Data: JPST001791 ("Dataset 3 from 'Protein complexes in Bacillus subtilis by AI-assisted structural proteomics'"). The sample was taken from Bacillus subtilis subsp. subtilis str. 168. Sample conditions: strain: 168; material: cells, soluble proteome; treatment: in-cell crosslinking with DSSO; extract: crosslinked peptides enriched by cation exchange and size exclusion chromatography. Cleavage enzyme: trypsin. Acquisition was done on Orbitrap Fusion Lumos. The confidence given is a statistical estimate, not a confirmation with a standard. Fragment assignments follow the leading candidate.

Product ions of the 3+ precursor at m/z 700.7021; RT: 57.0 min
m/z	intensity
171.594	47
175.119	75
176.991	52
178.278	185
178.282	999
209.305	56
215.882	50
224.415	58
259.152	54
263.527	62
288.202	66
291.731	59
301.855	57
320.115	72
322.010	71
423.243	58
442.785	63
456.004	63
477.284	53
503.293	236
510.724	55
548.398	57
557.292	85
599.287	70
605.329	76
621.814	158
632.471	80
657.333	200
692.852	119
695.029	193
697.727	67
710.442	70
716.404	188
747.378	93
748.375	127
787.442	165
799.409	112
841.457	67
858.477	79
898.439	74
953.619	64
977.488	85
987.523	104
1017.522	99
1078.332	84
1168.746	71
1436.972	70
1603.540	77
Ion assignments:
- 175.119: y1
- 288.202: y2
- 503.293: y4
- 716.404: y6
- 787.442: y7
- 858.477: y8
- 987.523: y9
- 557.292: b11++
- 621.814: b12++
- 657.333: b13++
- 692.852: b14++
- 799.409: b16++
- 841.457: y8-NH3
- 898.439: b18-NH3++
- 695.029: precursor-NH3+++
First choice: ELDSVGKDVAVEAANVSQIR
P(correct): 0.90
Modified residues: none | Chemical formula: C88H150N26O33 | Mass error: -0.7 ppm | Intensity explained: 37% | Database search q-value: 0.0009 | From protein: DNA repair protein RecN (recN, P17894) | Position in protein: 350-369 | Taxon: Bacillus subtilis